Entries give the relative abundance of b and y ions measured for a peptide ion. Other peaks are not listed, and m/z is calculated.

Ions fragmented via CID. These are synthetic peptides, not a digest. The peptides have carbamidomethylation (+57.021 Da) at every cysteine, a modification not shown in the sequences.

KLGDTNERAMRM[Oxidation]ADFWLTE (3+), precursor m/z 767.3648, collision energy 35
242.186 20 b2
249.108 100 y2
258.145 10 b5^2+
362.192 20 y3
414.235 60 b4
457.738 20 b8^2+
493.257 10 b9^2+
515.282 20 b5
548.271 40 y4
558.777 20 b10^2+
592.774 30 y9^2+
629.325 20 b6
636.828 120 b11^2+
658.294 110 y10^2+
693.813 450 y11^2+
695.340 120 y5
710.345 150 b12^2+
745.864 819 b13^2+
758.368 410 b7
771.863 100 y12^2+
803.377 460 b14^2+
836.385 30 y13^2+
876.911 70 b15^2+
881.404 20 y7
893.406 20 y14^2+
914.469 40 b8
943.930 330 y15^2+
969.951 400 b16^2+
985.506 60 b9
1001.443 40 y16^2+
1026.493 999 b17^2+
1028.439 60 y8
1029.954 759 y17^2+
1077.017 140 b18^2+
1086.496 959 y18^2+
1116.547 20 b10
1272.648 50 b11
1386.618 20 y11

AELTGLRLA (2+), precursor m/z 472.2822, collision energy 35
201.087 282 b2
203.139 179 y2
314.171 256 b3
315.700 102 y6^2+
359.240 999 y3
371.216 77 b7^2+
372.242 179 y7^2+
415.219 410 b4
427.758 948 b8^2+
436.764 359 y8^2+
472.240 77 b5
472.324 77 y4
529.346 538 y5
585.324 205 b6
630.393 615 y6
741.425 307 b7
743.477 666 y7
854.509 26 b8

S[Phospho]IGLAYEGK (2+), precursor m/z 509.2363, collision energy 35
147.113 20 y1
204.134 100 y2
281.090 200 b2
333.177 130 y3
338.111 200 b3
340.684 20 y6^2+
369.195 40 y7^2+
425.737 90 y8^2+
451.195 749 b4
496.240 589 y4
522.232 110 b5
567.277 999 y5
680.361 210 y6
685.296 30 b6
737.383 969 y7
814.338 40 b7
850.467 10 y8
871.360 30 b8

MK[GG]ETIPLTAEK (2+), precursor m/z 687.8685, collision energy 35
276.155 20 y2
329.692 20 y6^2+
347.193 60 y3
359.184 10 b5^2+
374.186 220 b2
386.234 10 y7^2+
407.710 10 b6^2+
448.240 60 y4
503.228 200 b3
514.776 30 b8^2+
561.324 20 y5
604.276 60 b4
614.816 20 b10^2+
622.348 290 y10^2+
658.377 999 y6
717.360 470 b5
771.461 110 y7
814.413 30 b6
872.509 360 y8
927.497 60 b7
1001.551 759 y9
1028.544 40 b8
1099.582 30 b9
1228.624 50 b10

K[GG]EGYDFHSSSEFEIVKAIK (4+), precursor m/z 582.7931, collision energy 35
260.197 20 y2
279.702 10 y5^2+
331.234 40 y3
336.244 70 y6^2+
354.153 30 b5^2+
359.550 10 y9^3+
372.188 50 b2
400.766 30 y7^2+
429.209 10 b3
459.329 70 y4
461.193 20 b11^3+
474.300 100 y8^2+
492.268 110 y13^3+
496.217 30 b7^2+
510.216 10 b12^3+
538.821 30 y9^2+
539.733 60 b8^2+
541.291 999 y14^3+
553.230 20 b13^3+
558.397 170 y5
592.273 10 b4
625.853 100 y11^2+
626.765 20 b10^2+
633.988 30 y16^3+
652.995 320 y17^3+
666.646 20 b16^3+
669.369 200 y12^2+
671.481 100 y6
690.325 110 b17^3+
691.286 140 b11^2+
696.009 30 y18^3+
707.299 300 b5
728.020 50 b18^3+
737.899 30 y13^2+
764.821 90 b12^2+
800.524 60 y7
811.433 20 y14^2+
829.342 170 b13^2+
854.368 30 b6
868.946 10 y15^2+
885.884 30 b14^2+
935.418 40 b15^2+
947.592 10 y8
1034.984 10 b17^2+

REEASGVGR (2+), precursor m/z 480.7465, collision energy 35
175.119 476 y1
243.619 95 b4^2+
286.151 238 b2
315.646 380 b6^2+
331.209 143 y3
365.180 143 b7^2+
388.230 380 y4
402.696 951 y8^2+
415.194 761 b3
475.262 999 y5
546.299 619 y6
573.263 143 b5
630.284 380 b6
675.342 619 y7
729.353 714 b7
786.374 619 b8
804.385 666 y8

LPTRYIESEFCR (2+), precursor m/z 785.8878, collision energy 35
335.150 35 y2
468.293 105 b4
482.218 491 y3
545.282 35 b9^2+
552.245 35 y8^2+
611.261 105 y4
618.817 53 b10^2+
630.296 175 y9^2+
631.356 105 b5
680.819 140 y10^2+
698.293 999 y5
698.832 245 b11^2+
729.346 175 y11^2+
744.440 228 b6
827.335 228 y6
873.483 911 b7
940.419 280 y7
960.515 105 b8
1089.557 666 b9
1103.483 473 y8
1236.626 193 b10
1396.657 123 b11

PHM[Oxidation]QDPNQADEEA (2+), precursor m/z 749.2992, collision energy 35
235.119 20 b2
348.140 30 y3
382.154 30 b3
463.167 50 y4
482.701 50 b8^2+
510.213 80 b4
518.219 50 b9^2+
534.204 70 y5
575.733 420 b10^2+
625.240 999 b5
640.254 649 b11^2+
662.263 90 y6
700.773 70 y12^2+
704.775 709 b12^2+
722.293 50 b6
776.306 20 y7
836.336 140 b7
873.358 969 y8
964.394 360 b8
988.385 70 y9
1035.431 290 b9
1116.444 20 y10
1150.458 200 b10
1263.479 40 y11
1279.501 70 b11

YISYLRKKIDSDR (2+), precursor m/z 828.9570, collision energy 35
277.155 10 b2
364.187 10 b3
377.178 490 y3
492.205 30 y4
509.294 30 y8^2+
565.836 10 y9^2+
583.358 10 b9^2+
605.289 40 y5
640.334 30 b5
640.872 20 b10^2+
647.367 20 y10^2+
684.388 20 b11^2+
690.883 20 y11^2+
733.384 90 y6
741.901 70 b12^2+
747.425 10 y12^2+
796.435 110 b6
861.479 80 y7
924.530 60 b7
1052.625 50 b8
1165.709 50 b9
1280.736 999 b10
1482.795 519 b12

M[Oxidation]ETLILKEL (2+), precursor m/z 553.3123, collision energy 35
261.145 130 y2
277.085 260 b2
378.133 170 b3
389.239 779 y3
423.244 40 b7^2+
479.795 20 y8^2+
487.765 999 b8^2+
491.217 170 b4
502.324 779 y4
604.301 490 b5
615.408 380 y5
717.385 539 b6
728.492 260 y6
829.539 340 y7
845.480 270 b7
958.582 20 y8
974.523 250 b8